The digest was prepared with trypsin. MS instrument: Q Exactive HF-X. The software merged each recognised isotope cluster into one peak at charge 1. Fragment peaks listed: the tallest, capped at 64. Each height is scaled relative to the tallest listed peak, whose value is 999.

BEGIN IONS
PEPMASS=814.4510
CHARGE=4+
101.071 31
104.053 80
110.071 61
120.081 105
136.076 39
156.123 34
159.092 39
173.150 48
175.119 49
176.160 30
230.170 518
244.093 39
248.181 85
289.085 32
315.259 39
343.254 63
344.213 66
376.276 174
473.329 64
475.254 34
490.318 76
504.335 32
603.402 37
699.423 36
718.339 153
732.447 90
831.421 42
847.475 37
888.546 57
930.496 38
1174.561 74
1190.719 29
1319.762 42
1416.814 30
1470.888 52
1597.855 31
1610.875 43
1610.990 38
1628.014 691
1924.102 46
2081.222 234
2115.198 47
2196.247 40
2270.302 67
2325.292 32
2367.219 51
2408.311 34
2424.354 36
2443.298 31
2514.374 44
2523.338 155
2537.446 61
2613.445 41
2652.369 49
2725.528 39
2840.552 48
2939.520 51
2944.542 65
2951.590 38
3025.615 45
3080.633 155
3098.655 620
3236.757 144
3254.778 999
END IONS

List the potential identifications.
{"[TMT6plex]-NMQDLVEDLK[TMT6plex]NK[TMT6plex]YEDEINK[TMT6plex]": "high"}

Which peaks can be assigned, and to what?
Imm-Q 101.071; Imm-M 104.053; Imm-Y 136.076; cleaved tag 230.170; b1 344.213; y1 376.276; b2 475.254; y2 490.318; y3 603.402; b4 718.339; y4 732.447; b5 831.421; y5 847.475; b6 930.496; b8 1174.561; y9 1610.875; y11 2081.222; y12 2196.247; y13 2325.292; b14 2408.311; y14 2424.354; b15 2523.338; y15 2537.446; b16 2652.369; parent 3254.778